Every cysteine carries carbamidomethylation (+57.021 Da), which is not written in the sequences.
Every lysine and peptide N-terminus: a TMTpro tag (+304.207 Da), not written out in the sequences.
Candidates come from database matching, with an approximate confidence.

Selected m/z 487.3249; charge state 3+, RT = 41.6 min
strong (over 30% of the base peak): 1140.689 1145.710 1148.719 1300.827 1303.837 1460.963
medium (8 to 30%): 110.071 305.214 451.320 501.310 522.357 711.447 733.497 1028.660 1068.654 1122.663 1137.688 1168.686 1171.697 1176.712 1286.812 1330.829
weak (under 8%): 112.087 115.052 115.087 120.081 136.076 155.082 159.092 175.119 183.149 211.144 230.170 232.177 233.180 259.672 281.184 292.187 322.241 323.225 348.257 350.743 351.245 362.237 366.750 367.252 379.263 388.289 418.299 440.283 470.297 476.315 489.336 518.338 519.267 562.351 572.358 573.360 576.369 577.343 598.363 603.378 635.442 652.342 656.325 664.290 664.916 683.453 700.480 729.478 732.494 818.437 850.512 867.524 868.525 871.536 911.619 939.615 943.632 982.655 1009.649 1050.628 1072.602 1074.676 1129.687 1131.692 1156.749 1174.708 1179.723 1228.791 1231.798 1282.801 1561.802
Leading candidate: GRPLPLAK - 90%
Molecular formula: C55[13C]14H120N14[15N]4O15; Calculated monoisotopic mass: 1458.9532 Da; Error: -0.2 ppm; Matched intensity: 12%; Backbone bonds with an ion: 6 of 7; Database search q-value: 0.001; Stretches of unproven order: P3-L4
Matched peaks: 451.320 (y1) | 522.357 (y2) | 635.442 (y3) | 732.494 (y4) | 366.750 (y4(2+)) | 362.237 (b1) | 518.338 (b2) | 259.672 (b2(2+)) | 1009.649 (b7) | 501.310 (b2-NH3) | 598.363 (b3-NH3) | 711.447 (b4-NH3) | 112.087 (imm(R-NH3)) | 305.214 (tag ion)

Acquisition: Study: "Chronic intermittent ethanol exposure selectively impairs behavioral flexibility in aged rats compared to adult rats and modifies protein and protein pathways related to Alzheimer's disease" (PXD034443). Source organism: Rattus norvegicus. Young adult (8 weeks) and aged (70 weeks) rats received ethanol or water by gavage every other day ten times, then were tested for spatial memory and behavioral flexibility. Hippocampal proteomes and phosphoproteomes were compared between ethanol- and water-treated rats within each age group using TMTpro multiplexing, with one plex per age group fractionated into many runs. The digesting enzyme was trypsin. Instrument for these spectra: Q Exactive HF.